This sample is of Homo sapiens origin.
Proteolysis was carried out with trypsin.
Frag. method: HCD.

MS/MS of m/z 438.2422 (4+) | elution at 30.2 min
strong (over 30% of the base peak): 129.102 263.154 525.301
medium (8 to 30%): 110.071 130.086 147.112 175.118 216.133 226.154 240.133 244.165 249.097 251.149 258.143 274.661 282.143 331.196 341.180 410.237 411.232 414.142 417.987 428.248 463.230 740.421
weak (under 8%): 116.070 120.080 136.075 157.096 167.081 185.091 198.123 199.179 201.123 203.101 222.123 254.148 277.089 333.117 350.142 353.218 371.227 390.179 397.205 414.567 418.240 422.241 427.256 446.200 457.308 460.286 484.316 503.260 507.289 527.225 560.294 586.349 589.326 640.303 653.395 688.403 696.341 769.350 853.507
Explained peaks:
147.112  y1
244.165  y2
331.196  y3
428.248  y4
525.301  y5
263.154  y5^2
653.395  y6
740.421  y7
853.507  y8
427.256  y8^2
129.102  y1-18
130.086  y1-17
226.154  y2-18
157.096  y3-18^2
410.237  y4-18
507.289  y5-18
254.148  y5-18^2
116.070  a1
240.133  int. GSI-18
258.143  int. GSI
282.143  int. PPS
Top hit: [Acetyl]-TENPGSIRISKPPSPK
How sure: 0.99
PTMs: acetylation on the N-terminus
Formula: C76H128N22O25
Matched intensity: 59%
Backbone bonds with an ion: 8 of 15
Protein match: Tuftelin (TUFT1, Q9NNX1)
Organism: Homo sapiens
Neutral mass: 1748.940 Da